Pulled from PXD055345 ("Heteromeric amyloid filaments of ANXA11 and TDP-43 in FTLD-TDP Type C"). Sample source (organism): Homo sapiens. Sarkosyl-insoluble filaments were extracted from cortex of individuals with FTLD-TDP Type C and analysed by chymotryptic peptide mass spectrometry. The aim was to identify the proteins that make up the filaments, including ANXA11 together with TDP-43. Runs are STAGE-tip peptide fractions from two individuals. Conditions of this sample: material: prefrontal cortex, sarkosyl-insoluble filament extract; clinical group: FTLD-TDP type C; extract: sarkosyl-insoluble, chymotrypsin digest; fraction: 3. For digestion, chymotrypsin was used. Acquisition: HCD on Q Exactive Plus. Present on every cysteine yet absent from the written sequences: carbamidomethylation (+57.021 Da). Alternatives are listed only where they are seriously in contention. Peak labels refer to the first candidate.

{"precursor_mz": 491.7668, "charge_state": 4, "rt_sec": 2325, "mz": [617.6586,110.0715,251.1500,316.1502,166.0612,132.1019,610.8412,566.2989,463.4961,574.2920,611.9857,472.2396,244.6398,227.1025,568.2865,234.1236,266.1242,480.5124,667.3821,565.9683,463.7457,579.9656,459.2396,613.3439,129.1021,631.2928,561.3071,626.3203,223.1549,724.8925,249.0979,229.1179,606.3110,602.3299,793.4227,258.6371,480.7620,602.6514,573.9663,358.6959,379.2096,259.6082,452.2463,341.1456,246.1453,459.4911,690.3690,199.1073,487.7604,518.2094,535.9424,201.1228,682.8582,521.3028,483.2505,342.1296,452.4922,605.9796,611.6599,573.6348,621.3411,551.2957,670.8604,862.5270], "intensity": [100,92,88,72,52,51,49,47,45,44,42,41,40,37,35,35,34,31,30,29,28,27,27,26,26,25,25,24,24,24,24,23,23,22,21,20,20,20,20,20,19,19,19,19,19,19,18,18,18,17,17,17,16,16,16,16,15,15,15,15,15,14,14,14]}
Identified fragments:
132.1019,y1 +L
246.1453,y2 +N
472.2396,y4 +PE
561.3071,y9^2+
610.8412,y10^2+ +V
667.3821,y11^2+ +I
724.8925,y12^2+ +D
793.4227,y13^2+ +H
617.6586,y15^3+ +HQ
463.4961,y15^4+
251.1500,b2 +IH
379.2096,b3 +Q
258.6371,b4^2+ +H
631.2928,b5 +D
316.1502,b5^2+
626.3203,b10^2+
682.8582,b11^2+ +L
573.6348,b14^3+ +KPE
611.6599,b15^3+ +N
229.1179,y2-17
602.3299,y10-17^2+
223.1549,a2
199.1073,internal PE-28
227.1025,internal PE
266.1242,internal HQ
341.1456,internal PEN
518.2094,internal HQHD
110.0715,imm. H
463.7457,y15^4+ isotope
573.9663,b14^3+ isotope
Potential peptides:
1. IHQHDIVHRDLKPENL - high
Modified residues: none | Formula: C86H138N28O25 | From protein: Calcium/calmodulin-dependent protein kinase type II subunit gamma (CAMK2G, Q13555) | Protein's organism: Homo sapiens | Stretches of unproven order: H8-D10, P13-E14